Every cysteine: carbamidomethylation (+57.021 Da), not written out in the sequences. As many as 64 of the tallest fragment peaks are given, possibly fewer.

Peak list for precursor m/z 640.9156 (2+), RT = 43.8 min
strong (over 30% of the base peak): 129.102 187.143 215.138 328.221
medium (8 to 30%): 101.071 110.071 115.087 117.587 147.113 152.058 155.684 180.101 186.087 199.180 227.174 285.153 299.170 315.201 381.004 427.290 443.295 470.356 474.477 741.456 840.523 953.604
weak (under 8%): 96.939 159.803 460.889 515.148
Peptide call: TIIIVANLKPAK - very high, 99%
Formula: C60H109N15O15
Calculated monoisotopic mass: 1279.8228 Da
Intensity explained: 76%
Bond coverage: 7 of 11
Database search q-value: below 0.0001
Protein: Methionine--tRNA ligase (metG, A0A0K2GGT8)
Protein positions: 616-627
Order not shown by the fragments: T1-I2, A6-L8, P10-A11
Interpreted peaks:
y1	147.113
y3	315.201
y4	443.295
y7	741.456
y8	840.523
y9	953.604
b2	215.138
b3	328.221
y1-18	129.102
a2	187.143
int. AN	186.087
int. II-28	199.180
int. II	227.174
int. VAN	285.153
int. ANL	299.170

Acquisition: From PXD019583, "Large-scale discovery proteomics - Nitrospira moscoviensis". The biological source of the sample is Nitrospira moscoviensis. Conditions of this sample: run type: fraction series; strain: M-1; genome: NZ_CP011801.1; material: cells; medium: NOB mineral salts medium with nitrite; setting: membrane bioreactor, steady state; extract: soluble protein fraction, high pH reversed-phase fractionated; fraction: high pH fraction 8. The peptides come from proteins digested with trypsin. The mass spectrometer used for acquisition was Q Exactive.